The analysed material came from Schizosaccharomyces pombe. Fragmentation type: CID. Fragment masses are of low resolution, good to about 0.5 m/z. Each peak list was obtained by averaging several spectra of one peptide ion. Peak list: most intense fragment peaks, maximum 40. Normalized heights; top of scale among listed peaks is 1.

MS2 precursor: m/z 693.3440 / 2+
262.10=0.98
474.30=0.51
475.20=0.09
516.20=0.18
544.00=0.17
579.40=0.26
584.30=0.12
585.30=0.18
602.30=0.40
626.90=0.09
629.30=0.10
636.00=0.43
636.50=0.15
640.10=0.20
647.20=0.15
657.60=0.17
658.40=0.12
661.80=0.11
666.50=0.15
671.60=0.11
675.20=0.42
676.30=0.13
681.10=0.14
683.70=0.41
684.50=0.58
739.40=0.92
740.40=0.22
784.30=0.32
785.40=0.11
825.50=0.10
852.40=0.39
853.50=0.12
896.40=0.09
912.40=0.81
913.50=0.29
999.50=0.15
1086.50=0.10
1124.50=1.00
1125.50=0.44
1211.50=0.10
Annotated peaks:
262.10  y2 +SR
474.30  y4 +PD
602.30  y5 +Q
739.40  y6 +H
852.40  y7 +I
999.50  y8 +F
1086.50  y9 +S
544.00  y9 2+
579.40  y10 2+ +A
636.00  y11 2+ +I
647.20  b6
784.30  b7 +H
912.40  b8 +Q
1124.50  b10 +PD
1211.50  b11 +S
584.30  y5-H2O
585.30  y5-NH3
626.90  y11-H2O 2+
516.20  b5-H2O
629.30  b6-H2O
684.50  precursor-H2O 2+
475.20  y4 M+1
740.40  y6 M+1
785.40  b7 M+1
853.50  y7 M+1
913.50  b8 M+1
1125.50  b10 M+1
Candidates, best first:
1. DIASFIHQPDSR (prob. 99%)
Modified residues: none; Cleavages seen: 10 of 11; Protein match: 3-isopropylmalate dehydratase (leu2, O14289); Location: 81-92